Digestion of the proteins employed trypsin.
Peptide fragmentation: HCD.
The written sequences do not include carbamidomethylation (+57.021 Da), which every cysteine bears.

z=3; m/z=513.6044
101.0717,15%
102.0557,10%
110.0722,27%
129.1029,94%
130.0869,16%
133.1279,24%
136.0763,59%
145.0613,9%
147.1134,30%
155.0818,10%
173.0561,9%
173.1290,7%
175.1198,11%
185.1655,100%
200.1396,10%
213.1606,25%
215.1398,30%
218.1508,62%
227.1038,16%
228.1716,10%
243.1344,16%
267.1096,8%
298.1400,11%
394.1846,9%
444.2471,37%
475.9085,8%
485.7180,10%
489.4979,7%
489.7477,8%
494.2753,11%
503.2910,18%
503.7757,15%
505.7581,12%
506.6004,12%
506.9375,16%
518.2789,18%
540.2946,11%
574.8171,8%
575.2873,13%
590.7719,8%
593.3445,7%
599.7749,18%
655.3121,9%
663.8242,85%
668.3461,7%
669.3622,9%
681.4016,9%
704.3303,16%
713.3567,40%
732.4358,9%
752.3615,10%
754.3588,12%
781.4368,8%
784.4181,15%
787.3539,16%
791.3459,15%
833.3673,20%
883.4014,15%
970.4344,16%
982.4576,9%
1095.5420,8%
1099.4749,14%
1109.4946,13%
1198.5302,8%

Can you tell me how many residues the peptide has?
It has 13 residues.

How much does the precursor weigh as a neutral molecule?
Taking the proton mass 1.00728 off the m/z and then multiplying by 3 gives 1537.791 Da.

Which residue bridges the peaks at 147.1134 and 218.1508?
Between the peaks lies a gap of 71.0374, matching alanine (A), for which the residue mass is 71.0371.

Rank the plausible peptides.
  IVKVEHEEMPEAK: 99%

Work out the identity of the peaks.
mz,ion
102.0557,immonium E
110.0722,immonium H
129.1029,y1-H2O
130.0869,y1-NH3
147.1134,y1
185.1655,a2
200.1396,y2-H2O
213.1606,b2
218.1508,y2
227.1038,PE internal
228.1716,VK internal
267.1096,EH internal
298.1400,PEA internal
444.2471,y4
475.9085,y12(3+)
485.7180,y8(2+)
494.2753,KVEH internal
575.2873,y5
590.7719,y10-H2O(2+)
599.7749,y10(2+)
655.3121,y11-NH3(2+)
663.8242,y11(2+)
704.3303,y6
713.3567,y12(2+)
833.3673,y7
970.4344,y8
1099.4749,y9